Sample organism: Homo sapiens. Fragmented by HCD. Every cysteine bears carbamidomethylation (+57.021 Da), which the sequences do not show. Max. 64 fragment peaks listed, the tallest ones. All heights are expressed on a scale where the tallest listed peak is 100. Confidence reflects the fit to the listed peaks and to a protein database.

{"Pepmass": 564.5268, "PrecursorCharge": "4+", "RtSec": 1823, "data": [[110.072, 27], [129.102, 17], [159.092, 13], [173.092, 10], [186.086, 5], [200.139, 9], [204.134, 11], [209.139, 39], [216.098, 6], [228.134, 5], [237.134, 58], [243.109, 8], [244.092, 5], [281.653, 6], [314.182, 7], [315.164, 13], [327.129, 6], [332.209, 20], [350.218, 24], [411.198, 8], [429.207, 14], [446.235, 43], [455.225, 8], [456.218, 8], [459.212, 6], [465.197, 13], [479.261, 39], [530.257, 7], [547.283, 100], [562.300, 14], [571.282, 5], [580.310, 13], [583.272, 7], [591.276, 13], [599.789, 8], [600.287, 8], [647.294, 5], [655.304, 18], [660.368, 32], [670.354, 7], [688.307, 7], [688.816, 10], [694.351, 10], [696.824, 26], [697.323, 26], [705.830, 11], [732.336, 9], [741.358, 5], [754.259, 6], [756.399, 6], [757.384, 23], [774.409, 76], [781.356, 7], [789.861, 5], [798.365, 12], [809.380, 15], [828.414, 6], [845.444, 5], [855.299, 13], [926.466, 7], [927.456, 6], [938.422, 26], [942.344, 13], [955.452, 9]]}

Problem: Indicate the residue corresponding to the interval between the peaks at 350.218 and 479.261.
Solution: The difference is 129.043, which corresponds to glutamate (E), residue mass 129.043.

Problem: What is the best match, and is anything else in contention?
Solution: HVLETNDEKDQTANLTNQGK [0.99]

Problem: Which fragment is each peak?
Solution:
110.07  immonium H
129.10  y1-H2O
173.09  int(TA)
186.09  int(AN)
200.14  int(NL-CO)
204.13  y2
209.14  a2
216.10  int(TN)
228.13  int(NL)
237.13  b2
243.11  int(NQ)
244.09  int(DQ)
281.65  b5-H2O++
314.18  y3-H2O
315.16  y3-NH3
332.21  b3-H2O
350.22  b3
429.21  y4-NH3
446.24  y4
479.26  b4
530.26  y5-NH3
547.28  y5
562.30  b5-H2O
580.31  b5
591.28  b10++
655.30  b11++
660.37  y6
694.35  b6
696.82  b12-H2O++
697.32  b12-H2O++ iso1
705.83  b12++
732.34  b13-H2O++
756.40  y7-H2O
757.38  y7-NH3
774.41  y7
789.86  b14-NH3++
798.37  b14++
809.38  b7
828.41  y8-NH3
845.44  y8
938.42  b8

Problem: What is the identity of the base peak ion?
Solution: m/z 547.283, ion y5, the last 5 residues (TNQGK), charge 1+.

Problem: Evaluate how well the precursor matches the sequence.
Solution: By calculation the m/z is 564.5279, which means an error of -2.0 ppm.

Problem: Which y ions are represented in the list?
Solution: y2, y4, y5, y6, y7 and y8.

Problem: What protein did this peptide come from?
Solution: Solute carrier organic anion transporter family member 1B1 (SLCO1B1, Q9Y6L6), residues 297 to 316.